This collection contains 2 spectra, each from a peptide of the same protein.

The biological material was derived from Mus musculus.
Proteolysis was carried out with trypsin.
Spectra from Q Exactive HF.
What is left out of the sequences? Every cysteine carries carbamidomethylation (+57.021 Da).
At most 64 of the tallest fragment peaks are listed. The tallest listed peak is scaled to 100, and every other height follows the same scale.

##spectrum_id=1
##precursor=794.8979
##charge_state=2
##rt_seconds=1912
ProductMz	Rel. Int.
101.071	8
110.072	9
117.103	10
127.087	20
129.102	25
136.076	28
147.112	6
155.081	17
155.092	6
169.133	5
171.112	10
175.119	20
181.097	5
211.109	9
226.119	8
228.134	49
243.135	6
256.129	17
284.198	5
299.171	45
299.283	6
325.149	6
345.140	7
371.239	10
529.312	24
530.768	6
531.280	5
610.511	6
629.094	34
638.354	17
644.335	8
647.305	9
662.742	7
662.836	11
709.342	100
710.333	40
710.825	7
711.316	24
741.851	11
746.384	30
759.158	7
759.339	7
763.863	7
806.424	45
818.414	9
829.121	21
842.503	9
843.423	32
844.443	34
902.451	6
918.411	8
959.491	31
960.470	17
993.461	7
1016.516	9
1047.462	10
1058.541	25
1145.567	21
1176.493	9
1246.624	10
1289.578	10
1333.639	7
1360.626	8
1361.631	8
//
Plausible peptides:
  GPTSTSVDSIDGTPVR: 99%
Fragment ions: 709.34 [y(14)-NH3++], 228.13 [a(3)], 844.44 [y(8)], 959.49 [y(9)], 1058.54 [y(10)], 529.31 [y(5)], 1145.57 [y(11)], 175.12 [y(1)], 127.09 [a(2)], 155.08 [b(2)], 256.13 [b(3)], 1246.62 [y(12)], 371.24 [y(3)], 644.34 [y(6)], 1333.64 [y(13)], 325.15 [b(4)-H2O]

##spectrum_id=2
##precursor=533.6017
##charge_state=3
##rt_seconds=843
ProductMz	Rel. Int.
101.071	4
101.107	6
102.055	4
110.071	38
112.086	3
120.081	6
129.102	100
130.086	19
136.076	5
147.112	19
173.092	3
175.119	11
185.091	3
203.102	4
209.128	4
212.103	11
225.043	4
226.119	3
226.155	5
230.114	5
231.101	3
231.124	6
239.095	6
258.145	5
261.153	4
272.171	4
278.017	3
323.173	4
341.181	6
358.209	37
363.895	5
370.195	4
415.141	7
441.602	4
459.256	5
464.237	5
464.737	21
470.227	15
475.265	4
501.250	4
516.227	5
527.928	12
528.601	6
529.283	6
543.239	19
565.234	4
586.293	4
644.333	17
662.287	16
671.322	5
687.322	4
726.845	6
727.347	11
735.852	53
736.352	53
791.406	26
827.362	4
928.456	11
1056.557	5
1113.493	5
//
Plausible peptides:
  KPSDDKHFGQTPNK: 99%
Fragment ions: 129.10 [y(1)-H2O], 736.35 [y(13)++ M+1], 735.85 [y(13)++], 110.07 [Imm-H], 358.21 [y(3)], 791.41 [y(7)], 464.74 [y(8)++], 147.11 [y(1)], 543.24 [b(5)], 130.09 [y(1)-NH3], 644.33 [y(6)], 527.93 [prec-NH3+++], 928.46 [y(8)], 212.10 [internal PN], 727.35 [y(13)-NH3++], 341.18 [y(3)-NH3], 726.85 [b(13)++], 120.08 [Imm-F], 101.11 [a(1)], 226.16 [b(2)], 459.26 [y(4)], 230.11 [internal QT], 1056.56 [y(9)], 209.13 [b(2)-NH3], 586.29 [y(10)++], 261.15 [y(2)], 687.32 [y(12)++], 101.07 [Imm-Q], 185.09 [internal PS]

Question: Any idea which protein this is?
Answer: Regulation of nuclear pre-mRNA domain-containing protein 2 (Rprd2, Q6NXI6).

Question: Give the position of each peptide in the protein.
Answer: GPTSTSVDSIDGTPVR (730-745), KPSDDKHFGQTPNK (1038-1051).

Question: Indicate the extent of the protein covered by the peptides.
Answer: 30 out of 1469 residues (2%).